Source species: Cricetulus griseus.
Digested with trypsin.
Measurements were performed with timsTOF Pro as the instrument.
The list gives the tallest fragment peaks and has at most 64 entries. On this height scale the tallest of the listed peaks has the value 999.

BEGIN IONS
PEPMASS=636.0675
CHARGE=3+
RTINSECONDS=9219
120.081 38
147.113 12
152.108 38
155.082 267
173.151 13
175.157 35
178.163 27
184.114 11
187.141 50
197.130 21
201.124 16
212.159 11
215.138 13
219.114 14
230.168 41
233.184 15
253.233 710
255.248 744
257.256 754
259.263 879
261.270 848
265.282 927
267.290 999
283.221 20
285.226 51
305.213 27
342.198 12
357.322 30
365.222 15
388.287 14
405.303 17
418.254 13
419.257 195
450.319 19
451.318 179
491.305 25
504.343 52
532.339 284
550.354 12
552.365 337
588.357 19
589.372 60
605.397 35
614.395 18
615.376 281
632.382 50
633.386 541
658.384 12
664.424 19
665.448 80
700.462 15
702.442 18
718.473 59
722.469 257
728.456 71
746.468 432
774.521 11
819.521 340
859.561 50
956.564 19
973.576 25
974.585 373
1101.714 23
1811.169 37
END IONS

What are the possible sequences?
[+304.2071]-NLTLIDLPGITK[+304.2071]
Assignment confidence: secure

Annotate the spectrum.
intact tag (305.213) | int LID (342.198) | b1 (419.257) | y1 (451.318) | a2 (504.343) | b2 (532.339) | y2 (552.365) | a3 (605.397) | b3-H2O (615.376) | b3 (633.386) | y3 (665.448) | a4 (718.473) | y4 (722.469) | b4-H2O (728.456) | b4 (746.468) | y5 (819.521) | b5 (859.561) | b6-H2O (956.564) | b6 (974.585)

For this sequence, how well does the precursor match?
A theoretical m/z of 636.0671 puts the error at +0.6 ppm.

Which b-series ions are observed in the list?
b1, b2, b3, b4, b5 and b6.

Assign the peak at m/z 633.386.
That peak, m/z 633.386, is b3: the first 3 residues (NLT), charge 1+.